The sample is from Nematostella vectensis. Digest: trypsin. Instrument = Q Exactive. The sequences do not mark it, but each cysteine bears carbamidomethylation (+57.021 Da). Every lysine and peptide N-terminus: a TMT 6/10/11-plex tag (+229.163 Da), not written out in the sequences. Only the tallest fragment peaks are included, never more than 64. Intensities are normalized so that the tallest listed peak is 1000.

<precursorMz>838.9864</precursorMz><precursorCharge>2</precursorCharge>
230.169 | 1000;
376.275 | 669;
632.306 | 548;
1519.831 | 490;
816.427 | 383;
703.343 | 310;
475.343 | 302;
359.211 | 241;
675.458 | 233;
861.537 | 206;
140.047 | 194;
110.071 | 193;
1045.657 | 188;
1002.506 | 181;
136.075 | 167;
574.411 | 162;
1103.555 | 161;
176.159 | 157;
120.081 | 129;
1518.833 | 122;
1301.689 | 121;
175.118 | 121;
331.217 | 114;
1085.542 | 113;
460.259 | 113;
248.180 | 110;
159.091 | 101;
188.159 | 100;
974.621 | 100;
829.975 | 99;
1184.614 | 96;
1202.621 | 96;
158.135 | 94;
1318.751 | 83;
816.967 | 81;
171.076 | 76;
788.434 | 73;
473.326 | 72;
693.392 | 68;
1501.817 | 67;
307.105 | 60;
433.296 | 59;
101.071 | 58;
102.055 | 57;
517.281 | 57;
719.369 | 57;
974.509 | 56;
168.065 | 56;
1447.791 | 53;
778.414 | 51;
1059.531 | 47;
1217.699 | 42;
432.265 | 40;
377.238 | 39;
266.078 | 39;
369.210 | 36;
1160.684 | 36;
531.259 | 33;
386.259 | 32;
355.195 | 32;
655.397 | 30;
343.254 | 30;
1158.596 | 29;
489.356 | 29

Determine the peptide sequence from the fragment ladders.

With a charge of 2+, the precursor at m/z 838.9864 amounts to 1675.958 Da as a neutral molecule.

The y series is read from the C-terminus and starts from water plus a proton (19.018):
y1 376.275: +357.257 = K(+229.16)
y2 475.343: +99.068 = V
y3 574.411: +99.068 = V
y4 675.458: +101.047 = T
y5 861.537: +186.079 = W
y6 974.621: +113.084 = L/I
y7 1045.657: +71.036 = A
y8 1160.684: +115.027 = D
y9 1217.699: +57.015 = G
y10 1318.751: +101.052 = T
What is left from the last y ion to MH+: 358.21 = E with the terminal +229.16

b series (read from the N-terminus; start 1.007, a proton):
b1 359.211: +358.204 = E with the terminal +229.16
b2 460.259: +101.048 = T
b3 517.281: +57.022 = G
b4 632.306: +115.025 = D
b5 703.343: +71.037 = A
b6 816.427: +113.084 = L/I
b7 1002.506: +186.079 = W
b8 1103.555: +101.049 = T
b9 1202.621: +99.066 = V
b10 1301.689: +99.068 = V
The last b ion falls 357.27 short of MH+ minus water, which corresponds to K(+229.16)

Matched peptide: ETGDALWTVVK. Calculated mass: 1675.955 Da. The mass differences alone cannot distinguish L from I.

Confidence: high, 99%
Peaks accounted for: 102.055 = imm. E, 159.091 = imm. W, 230.169 = tag ion, 331.217 = a(1), 359.211 = b(1), 376.275 = y(1), 432.265 = a(2), 460.259 = b(2), 475.343 = y(2), 517.281 = b(3), 574.411 = y(3), 632.306 = b(4), 675.458 = y(4), 703.343 = b(5), 788.434 = a(6), 816.427 = b(6), 829.975 = p-H2O 2+, 861.537 = y(5), 974.509 = a(7), 974.621 = y(6), 1002.506 = b(7), 1045.657 = y(7), 1085.542 = b(8)-H2O, 1103.555 = b(8), 1160.684 = y(8), 1184.614 = b(9)-H2O, 1202.621 = b(9), 1217.699 = y(9), 1301.689 = b(10), 1318.751 = y(10)